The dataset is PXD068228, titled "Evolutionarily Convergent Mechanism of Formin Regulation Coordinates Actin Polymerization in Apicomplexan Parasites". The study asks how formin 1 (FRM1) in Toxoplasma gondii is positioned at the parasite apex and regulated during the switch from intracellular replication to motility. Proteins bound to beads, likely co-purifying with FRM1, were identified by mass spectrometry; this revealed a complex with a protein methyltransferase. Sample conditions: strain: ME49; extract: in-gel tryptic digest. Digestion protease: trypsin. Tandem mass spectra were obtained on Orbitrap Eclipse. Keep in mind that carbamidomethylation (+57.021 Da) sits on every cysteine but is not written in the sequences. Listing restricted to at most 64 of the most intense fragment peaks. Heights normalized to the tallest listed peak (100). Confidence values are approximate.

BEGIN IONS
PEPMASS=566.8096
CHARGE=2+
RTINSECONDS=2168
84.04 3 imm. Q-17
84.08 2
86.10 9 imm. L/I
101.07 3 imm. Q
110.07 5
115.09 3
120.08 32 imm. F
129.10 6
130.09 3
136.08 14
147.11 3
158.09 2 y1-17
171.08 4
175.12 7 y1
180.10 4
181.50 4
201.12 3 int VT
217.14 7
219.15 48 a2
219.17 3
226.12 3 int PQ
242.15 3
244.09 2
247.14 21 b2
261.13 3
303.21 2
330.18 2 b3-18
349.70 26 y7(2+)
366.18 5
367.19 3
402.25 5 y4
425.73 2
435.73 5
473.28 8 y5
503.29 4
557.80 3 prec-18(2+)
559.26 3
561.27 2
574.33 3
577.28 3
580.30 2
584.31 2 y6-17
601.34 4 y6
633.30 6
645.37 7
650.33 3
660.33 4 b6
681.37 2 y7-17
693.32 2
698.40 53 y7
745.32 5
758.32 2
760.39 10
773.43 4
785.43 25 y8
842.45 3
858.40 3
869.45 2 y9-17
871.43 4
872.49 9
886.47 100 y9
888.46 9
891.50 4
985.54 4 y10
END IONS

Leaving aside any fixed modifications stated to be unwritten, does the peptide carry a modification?
No reportable modification.

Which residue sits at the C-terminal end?
Arginine, written R.

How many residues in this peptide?
The peptide has 11 residues.

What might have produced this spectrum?
- FVTSPQAGGLR (firm, 99%)

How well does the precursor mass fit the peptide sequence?
theoretical_mz=566.8091; error=+0.9 ppm.

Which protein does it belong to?
Transcription initiation factor TFIID complex subunit TAF6 (TAF6, S8GV22), residues 143 to 153.

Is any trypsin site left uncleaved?
No missed sites.